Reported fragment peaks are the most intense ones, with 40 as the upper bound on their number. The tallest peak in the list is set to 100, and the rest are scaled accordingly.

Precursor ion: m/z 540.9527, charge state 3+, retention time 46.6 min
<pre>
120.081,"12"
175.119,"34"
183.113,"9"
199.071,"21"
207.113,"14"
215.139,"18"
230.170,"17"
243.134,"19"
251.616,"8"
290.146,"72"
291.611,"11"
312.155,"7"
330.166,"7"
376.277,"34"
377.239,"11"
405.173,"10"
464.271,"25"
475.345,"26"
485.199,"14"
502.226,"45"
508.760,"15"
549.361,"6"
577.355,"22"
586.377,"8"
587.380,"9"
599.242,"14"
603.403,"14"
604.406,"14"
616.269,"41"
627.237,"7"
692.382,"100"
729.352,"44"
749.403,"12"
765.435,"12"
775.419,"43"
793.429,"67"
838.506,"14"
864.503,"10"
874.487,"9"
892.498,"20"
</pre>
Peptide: [+229.1629]-FSLDTVINPDDR (99%)
Calculated monoisotopic mass: 1619.8358 Da | Precursor error: +0.3 ppm | Explained intensity: 73% | Backbone bonds with an ion: 11 of 11 | Protein match: Iron-sulfur cluster assembly 2 homolog, mitochondrial (Isca2, A0A8I5ZSL2) | Location: 86-97 | Organism: Rattus norvegicus
Assigned peaks:
  692.382 b4
  290.146 y2
  793.429 b5
  502.226 y4
  729.352 y6
  775.419 b5-H2O
  616.269 y5
  175.119 y1
  464.271 b2
  577.355 b3
  892.498 b6
  230.170 whole tag
  485.199 y4-NH3
  599.242 y5-NH3
  120.081 imm(F)
  765.435 a5
  377.239 b1
  864.503 a6
  405.173 y3
  874.487 b6-H2O
  251.616 y4^2
  312.155 LDT-H2O internal
  330.166 LDT internal
  549.361 a3

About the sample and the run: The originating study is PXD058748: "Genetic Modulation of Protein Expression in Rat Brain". Sample: Rattus norvegicus. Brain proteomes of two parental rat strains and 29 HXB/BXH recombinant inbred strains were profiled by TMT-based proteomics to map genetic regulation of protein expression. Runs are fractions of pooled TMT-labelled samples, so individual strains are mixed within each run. Experimental condition: material: whole brain. The proteins underwent trypsin digestion. Instrument = Orbitrap Fusion; fragmentation = HCD.